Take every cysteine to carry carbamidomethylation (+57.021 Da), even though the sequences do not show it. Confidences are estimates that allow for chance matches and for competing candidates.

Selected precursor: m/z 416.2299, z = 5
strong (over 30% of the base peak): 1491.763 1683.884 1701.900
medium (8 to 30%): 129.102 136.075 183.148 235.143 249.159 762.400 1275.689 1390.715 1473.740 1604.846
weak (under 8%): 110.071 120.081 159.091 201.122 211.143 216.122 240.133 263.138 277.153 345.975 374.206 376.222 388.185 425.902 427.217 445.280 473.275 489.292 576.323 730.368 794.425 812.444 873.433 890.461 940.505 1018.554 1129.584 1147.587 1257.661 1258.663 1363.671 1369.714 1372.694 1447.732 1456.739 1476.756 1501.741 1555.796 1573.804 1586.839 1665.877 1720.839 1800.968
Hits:
1. IYVPLTDKEKQWSRWK - very strong, 99%
Calculated mass: 2076.1156 Da
Precursor mass error: -1.2 ppm
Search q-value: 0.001
From protein: Protein-L-isoaspartate(D-aspartate) O-methyltransferase (PCMT1, P22061)
Position in protein: 212-227
Measured neutral mass: 2076.113 Da
Residues the ladder does not order: I1-Y2, R14-K16
Identified fragments: 1701.900 y13 | 1491.763 y11 | 1683.884 y13-H2O | 1604.846 y12 | 136.075 Y immonium | 235.143 internal-YV-CO | 1390.715 y10 | 1275.689 y9 | 1473.740 y11-H2O | 183.148 internal-PL-CO | 762.400 y5 | 129.102 y1-H2O | 249.159 a2 | 277.153 b2 | 1147.587 y8 | 1586.839 y12-H2O | 890.461 y6 | 576.323 y4 | 211.143 internal-PL | 1018.554 y7 | 376.222 b3 | 873.433 y6-NH3 | 1258.663 y9-NH3 | 263.138 internal-YV | 473.275 b4 | 425.902 y9^3 | 1372.694 y10-H2O | 427.217 internal-PLTD | 159.091 W immonium | 1129.584 y8-H2O | 445.280 a4 | 1800.968 y14 | 489.292 y3

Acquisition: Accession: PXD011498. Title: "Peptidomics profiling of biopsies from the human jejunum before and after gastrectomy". Sample origin: Homo sapiens. Conditions of this sample: material: jejunum biopsy tissue; extract: peptides, guanidine HCl homogenate, acetonitrile precipitation, HLB solid phase extraction, reduced and alkylated. Proteolytic digestion was not part of the sample preparation. The instrument was Q Exactive.